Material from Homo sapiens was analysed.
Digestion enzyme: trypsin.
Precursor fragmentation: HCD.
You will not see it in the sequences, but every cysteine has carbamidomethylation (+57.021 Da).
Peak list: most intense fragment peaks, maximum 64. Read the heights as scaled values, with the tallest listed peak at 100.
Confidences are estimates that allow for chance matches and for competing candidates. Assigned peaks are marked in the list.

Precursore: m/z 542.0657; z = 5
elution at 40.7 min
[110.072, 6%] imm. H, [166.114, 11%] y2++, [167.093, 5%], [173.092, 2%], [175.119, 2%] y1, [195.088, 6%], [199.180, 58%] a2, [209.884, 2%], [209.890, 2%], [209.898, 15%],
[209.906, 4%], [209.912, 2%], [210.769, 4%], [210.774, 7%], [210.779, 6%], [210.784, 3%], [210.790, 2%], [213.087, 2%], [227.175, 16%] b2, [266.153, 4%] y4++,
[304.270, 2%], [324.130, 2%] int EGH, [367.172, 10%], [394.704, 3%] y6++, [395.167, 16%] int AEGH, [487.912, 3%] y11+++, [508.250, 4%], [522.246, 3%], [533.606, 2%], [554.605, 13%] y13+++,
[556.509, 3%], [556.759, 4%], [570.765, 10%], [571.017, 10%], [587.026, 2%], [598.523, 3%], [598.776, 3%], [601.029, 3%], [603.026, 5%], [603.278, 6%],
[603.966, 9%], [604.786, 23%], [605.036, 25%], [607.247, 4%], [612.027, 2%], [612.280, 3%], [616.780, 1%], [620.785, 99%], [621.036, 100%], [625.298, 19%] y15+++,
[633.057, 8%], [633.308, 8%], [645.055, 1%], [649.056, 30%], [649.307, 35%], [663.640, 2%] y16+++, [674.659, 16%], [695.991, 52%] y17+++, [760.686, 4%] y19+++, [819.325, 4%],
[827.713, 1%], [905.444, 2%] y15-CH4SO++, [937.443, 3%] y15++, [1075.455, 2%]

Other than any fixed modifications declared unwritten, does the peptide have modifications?
Yes. On the peptide: oxidation on M16.

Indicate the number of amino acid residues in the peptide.
Its length is 23 residues.

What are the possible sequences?
LLAEGHPDPDAELQRM[Oxidation]EQEAERR, almost certain

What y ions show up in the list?
y1, y2, y4, y6, y11, y13, y15, y16, y17 and y19.

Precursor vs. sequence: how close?
Theory gives m/z 542.0638; the error is then +3.5 ppm.

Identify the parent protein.
RNA-binding protein 25 (RBM25, P49756), residues 550 to 572.